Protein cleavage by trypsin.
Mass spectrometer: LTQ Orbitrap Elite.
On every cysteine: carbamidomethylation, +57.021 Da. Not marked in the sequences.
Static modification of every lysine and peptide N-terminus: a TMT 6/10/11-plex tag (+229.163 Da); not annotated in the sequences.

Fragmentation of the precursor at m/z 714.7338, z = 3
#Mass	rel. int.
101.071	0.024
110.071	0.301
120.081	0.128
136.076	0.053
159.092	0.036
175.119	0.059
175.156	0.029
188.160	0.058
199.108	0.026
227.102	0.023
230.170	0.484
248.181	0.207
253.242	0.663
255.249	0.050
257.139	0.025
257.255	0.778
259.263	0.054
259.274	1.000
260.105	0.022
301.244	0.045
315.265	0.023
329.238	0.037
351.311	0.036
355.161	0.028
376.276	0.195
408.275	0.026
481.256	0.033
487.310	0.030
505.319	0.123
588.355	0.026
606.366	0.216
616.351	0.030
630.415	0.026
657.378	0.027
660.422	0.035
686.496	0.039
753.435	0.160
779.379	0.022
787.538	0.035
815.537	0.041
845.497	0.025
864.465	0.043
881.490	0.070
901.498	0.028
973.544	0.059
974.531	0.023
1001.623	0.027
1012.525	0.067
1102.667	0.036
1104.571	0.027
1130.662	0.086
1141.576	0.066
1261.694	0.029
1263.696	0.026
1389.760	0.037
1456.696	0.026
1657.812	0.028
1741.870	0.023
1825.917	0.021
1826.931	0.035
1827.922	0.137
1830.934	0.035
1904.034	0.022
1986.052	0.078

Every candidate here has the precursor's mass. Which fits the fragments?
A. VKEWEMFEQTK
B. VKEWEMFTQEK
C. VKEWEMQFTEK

C fits best. How many b and y ions does each candidate match? 12 for A, 13 for B and 16 for C.

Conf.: 99%
Ions assigned: 101.071 [imm Q], 120.081 [imm F], 159.092 [imm W], 230.170 [cleaved tag], 301.244 [a1], 329.238 [b1], 376.276 [y1], 408.275 [b3++], 487.310 [y2-H2O], 505.319 [y2], 588.355 [y3-H2O], 606.366 [y3], 686.496 [b2], 753.435 [y4], 787.538 [a3], 815.537 [b3], 864.465 [y5-NH3], 881.490 [y5], 1001.623 [b4], 1012.525 [y6], 1102.667 [a5], 1130.662 [b5], 1141.576 [y7], 1261.694 [b6], 1389.760 [b7], 1456.696 [y9]